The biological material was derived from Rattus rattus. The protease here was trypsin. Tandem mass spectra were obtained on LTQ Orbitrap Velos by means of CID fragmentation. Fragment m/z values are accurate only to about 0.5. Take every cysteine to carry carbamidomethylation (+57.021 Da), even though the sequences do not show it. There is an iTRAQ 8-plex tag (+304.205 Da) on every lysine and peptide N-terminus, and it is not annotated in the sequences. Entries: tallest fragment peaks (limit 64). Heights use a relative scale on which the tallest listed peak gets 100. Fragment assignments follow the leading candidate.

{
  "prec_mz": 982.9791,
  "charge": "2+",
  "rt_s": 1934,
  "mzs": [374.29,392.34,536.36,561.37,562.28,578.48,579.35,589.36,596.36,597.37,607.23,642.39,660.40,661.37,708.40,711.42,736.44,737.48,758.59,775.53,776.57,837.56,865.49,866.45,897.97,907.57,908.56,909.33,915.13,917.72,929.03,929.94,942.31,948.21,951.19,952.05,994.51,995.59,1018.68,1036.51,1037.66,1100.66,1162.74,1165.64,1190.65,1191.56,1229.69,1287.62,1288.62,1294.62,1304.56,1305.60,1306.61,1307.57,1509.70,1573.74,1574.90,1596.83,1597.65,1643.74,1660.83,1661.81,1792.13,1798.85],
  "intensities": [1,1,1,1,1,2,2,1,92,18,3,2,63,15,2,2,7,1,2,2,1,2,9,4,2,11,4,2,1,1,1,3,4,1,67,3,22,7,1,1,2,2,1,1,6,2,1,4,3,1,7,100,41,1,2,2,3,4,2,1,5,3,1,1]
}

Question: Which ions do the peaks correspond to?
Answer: 660.40 y5 | 1100.66 y9 | 607.23 b3 | 736.44 b4 | 865.49 b5 | 994.51 b6 | 1190.65 b8 | 1305.60 b9 | 1287.62 b9-H2O | 661.37 y5 13C | 737.48 b4 13C | 866.45 b5 13C | 995.59 b6 13C | 1191.56 b8 13C | 1306.61 b9 13C

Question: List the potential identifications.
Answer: SSQEEEPVDPQLM(ox)R
ID confidence: 0.99

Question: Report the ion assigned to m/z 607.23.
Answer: It is b3 at m/z 607.23: the first 3 residues (SSQ), charge 1+.